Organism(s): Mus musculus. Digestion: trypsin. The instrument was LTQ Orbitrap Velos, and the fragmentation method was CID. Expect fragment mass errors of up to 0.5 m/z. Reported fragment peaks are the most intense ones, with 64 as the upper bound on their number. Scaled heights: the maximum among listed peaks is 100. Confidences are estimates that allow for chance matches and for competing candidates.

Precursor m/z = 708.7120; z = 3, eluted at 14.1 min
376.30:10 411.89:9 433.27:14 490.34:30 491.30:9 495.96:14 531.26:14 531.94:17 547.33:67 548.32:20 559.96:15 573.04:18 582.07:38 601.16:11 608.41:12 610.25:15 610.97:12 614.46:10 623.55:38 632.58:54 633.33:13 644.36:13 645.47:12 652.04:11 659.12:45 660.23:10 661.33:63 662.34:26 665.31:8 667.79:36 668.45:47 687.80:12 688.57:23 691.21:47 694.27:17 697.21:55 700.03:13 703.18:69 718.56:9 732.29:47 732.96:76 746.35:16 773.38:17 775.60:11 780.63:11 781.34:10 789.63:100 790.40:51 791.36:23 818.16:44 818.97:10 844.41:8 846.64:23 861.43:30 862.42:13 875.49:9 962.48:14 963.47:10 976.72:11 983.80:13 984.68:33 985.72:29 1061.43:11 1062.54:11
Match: (tmt)-GREYSPAATTAENGGGK(tmt)
Confidence in the match: 99%
PTMs: a TMT 6/10/11-plex tag on the N-terminus and a TMT 6/10/11-plex tag on K17 | Molecular formula: C84[13C]8H148N24[15N]2O31 | Calculated mass: 2123.1013 Da | Mass error: +6.1 ppm | Intensity explained: 51% | Bond coverage: 11 of 16 | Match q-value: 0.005 | From protein: Sodium/potassium-transporting ATPase subunit alpha-2 (Atp1a2, Q6PIE5) | Cleavage: one end was not made by the enzyme | Residues the ladder does not order: G1-S5, P6-A7
Interpreted peaks: 789.63 (b13 2+), 547.33 (y4), 661.33 (y5), 632.58 (b10 2+), 790.40 (y6), 732.29 (b12 2+), 818.16 (b14 2+), 582.07 (b9 2+), 667.79 (b11 2+), 861.43 (y7), 490.34 (y3), 662.34 (y5 13C), 791.36 (y6 13C), 846.64 (b15 2+), 548.32 (y4 13C), 773.38 (y6-NH3), 962.48 (y8), 531.26 (b8 2+), 495.96 (b7 2+), 433.27 (y2), 644.36 (y5-NH3), 862.42 (y7 13C), 652.04 (y12 2+), 963.47 (y8 13C), 376.30 (y1), 491.30 (y3 13C), 411.89 (b5 2+), 844.41 (y7-NH3)